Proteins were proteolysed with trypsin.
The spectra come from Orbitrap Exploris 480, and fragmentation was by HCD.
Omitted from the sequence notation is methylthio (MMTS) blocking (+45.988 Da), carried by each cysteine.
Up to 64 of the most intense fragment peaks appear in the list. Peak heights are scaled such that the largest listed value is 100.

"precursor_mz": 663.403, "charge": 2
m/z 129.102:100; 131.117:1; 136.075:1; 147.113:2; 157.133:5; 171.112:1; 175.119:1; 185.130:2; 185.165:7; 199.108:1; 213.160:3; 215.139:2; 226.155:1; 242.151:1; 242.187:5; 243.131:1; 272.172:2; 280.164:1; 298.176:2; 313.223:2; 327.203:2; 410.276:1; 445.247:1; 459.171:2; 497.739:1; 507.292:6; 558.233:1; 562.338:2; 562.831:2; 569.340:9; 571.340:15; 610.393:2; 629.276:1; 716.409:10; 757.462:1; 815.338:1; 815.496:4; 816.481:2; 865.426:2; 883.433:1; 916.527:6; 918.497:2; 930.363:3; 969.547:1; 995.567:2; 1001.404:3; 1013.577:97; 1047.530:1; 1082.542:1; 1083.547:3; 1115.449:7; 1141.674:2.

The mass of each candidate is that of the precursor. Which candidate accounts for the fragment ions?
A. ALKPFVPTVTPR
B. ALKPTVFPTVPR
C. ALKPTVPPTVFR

B, sequence ALKPTVFPTVPR. Matched ions (b and y): 10 for A, 14 for B and 11 for C.

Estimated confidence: firm
Fragment assignments:
* 175.119 = y1
* 272.172 = y2
* 569.340 = y5
* 716.409 = y6
* 916.527 = y8
* 1013.577 = y9
* 507.292 = y9^2
* 1141.674 = y10
* 571.340 = y10^2
* 185.130 = b2
* 313.223 = b3
* 410.276 = b4
* 610.393 = b6
* 757.462 = b7
* 995.567 = y9-H2O
* 562.338 = y10-H2O^2
* 562.831 = y10-NH3^2
* 157.133 = a2
* 171.112 = internal-PT-CO
* 199.108 = internal-PT
* 226.155 = internal-KP
* 242.187 = internal-LK
* 280.164 = internal-PTV-H2O
* 298.176 = internal-PTV
* 327.203 = internal-KPT
* 445.247 = internal-PTVF